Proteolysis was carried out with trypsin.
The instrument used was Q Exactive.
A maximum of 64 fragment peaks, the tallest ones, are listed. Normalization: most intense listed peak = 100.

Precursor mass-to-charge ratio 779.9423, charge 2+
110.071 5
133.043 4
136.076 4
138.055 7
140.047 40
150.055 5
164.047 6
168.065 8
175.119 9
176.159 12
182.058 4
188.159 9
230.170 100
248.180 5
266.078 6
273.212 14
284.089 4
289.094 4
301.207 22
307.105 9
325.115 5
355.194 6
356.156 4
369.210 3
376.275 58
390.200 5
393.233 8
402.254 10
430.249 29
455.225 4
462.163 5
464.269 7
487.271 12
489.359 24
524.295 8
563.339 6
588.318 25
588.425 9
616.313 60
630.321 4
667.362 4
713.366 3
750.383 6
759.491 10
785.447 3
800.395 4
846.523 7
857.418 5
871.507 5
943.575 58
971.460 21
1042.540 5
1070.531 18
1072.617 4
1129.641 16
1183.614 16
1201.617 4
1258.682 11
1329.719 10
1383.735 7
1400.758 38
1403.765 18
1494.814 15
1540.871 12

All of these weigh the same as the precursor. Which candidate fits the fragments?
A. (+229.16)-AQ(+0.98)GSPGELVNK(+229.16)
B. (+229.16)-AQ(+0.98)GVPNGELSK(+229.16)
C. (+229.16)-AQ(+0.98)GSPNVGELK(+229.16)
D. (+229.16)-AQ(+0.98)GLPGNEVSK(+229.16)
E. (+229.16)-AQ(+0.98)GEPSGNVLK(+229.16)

E, (+229.16)-AQ(+0.98)GEPSGNVLK(+229.16). Number of matched b and y ions: 9 for A, 8 for B, 10 for C, 8 for D and 19 for E.

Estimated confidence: very likely
Matched peaks: 376.275 (y1); 489.359 (y2); 588.425 (y3); 759.491 (y5); 846.523 (y6); 943.575 (y7); 1072.617 (y8); 1129.641 (y9); 1258.682 (y10); 301.207 (b1); 430.249 (b2); 487.271 (b3); 616.313 (b4); 713.366 (b5); 800.395 (b6); 857.418 (b7); 971.460 (b8); 1070.531 (b9); 1183.614 (b10); 273.212 (a1); 402.254 (a2); 588.318 (a4); 1042.540 (a9); 356.156 (int(PSGN)); 455.225 (int(PSGNV)); 230.170 (intact tag)